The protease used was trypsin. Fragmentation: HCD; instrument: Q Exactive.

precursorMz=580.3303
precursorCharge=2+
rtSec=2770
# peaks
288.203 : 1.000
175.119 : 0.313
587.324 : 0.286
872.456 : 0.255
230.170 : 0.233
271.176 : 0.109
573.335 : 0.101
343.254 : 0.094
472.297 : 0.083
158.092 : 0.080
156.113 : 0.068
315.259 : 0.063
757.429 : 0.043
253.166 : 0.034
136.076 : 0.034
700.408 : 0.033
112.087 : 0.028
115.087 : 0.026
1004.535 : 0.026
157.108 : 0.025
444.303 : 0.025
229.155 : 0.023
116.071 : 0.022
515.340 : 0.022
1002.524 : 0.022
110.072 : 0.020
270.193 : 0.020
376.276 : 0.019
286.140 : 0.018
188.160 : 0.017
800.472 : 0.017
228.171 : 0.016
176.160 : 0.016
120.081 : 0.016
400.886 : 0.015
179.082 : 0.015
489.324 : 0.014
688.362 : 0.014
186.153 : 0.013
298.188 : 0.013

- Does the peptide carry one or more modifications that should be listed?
  Yes, it carries a TMT 6/10/11-plex tag on the N-terminus.

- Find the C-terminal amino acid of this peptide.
  Arginine, i.e. R.

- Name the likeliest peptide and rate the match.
  [TMT6plex]-LEDLGDLR
How sure: near certain

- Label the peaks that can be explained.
  * 112.09 = R-NH3 immonium
* 157.11 = y1-H2O
* 158.09 = y1-NH3
* 175.12 = y1
* 230.17 = tag ion
* 270.19 = y2-H2O
* 271.18 = y2-NH3
* 286.14 = internal DLG
* 288.20 = y2
* 315.26 = a1
* 343.25 = b1
* 444.30 = a2
* 472.30 = b2
* 573.34 = y5
* 587.32 = b3
* 688.36 = y6
* 700.41 = b4
* 757.43 = b5
* 872.46 = b6

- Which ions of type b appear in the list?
  b1, b2, b3, b4, b5 and b6.

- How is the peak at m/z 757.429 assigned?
  Ion b5 is the peak at m/z 757.429: the first 5 residues (LEDLG), charge 1+.

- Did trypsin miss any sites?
  No missed cleavages.

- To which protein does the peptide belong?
  Protein Hook homolog 3 (Hook3, Q8BUK6), residues 327 to 334.